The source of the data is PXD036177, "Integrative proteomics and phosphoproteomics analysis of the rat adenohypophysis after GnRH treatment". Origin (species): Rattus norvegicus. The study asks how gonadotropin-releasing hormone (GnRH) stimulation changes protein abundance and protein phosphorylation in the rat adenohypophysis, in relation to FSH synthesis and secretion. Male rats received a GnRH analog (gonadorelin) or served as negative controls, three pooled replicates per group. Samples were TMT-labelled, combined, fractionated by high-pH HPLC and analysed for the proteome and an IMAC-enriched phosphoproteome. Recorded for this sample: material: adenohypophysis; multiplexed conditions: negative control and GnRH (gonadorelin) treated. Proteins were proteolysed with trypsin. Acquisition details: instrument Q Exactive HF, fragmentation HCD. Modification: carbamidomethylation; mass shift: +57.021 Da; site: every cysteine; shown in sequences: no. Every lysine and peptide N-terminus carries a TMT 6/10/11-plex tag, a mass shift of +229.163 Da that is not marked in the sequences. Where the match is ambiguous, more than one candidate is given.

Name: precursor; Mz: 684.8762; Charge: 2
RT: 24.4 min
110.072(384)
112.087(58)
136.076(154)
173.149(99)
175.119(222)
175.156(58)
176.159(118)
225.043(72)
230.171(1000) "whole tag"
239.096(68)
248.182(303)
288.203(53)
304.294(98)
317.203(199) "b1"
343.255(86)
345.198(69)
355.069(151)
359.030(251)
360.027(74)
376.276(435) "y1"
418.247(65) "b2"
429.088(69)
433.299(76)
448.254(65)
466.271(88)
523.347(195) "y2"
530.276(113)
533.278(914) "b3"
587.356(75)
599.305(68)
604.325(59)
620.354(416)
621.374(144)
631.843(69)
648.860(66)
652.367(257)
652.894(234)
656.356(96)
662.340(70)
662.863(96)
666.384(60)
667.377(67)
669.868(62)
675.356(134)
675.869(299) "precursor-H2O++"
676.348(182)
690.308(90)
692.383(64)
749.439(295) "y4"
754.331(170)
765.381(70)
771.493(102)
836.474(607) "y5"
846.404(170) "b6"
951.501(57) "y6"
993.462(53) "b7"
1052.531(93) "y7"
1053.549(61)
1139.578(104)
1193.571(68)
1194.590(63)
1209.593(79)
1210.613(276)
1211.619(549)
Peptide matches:
#1 STDSPEFK 99%
Error: +2.9 ppm
Matched intensity: 40%
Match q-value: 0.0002
Organism: Rattus norvegicus
Precursor neutral mass: 1367.738 Da
Stretches of unproven order: P5-E6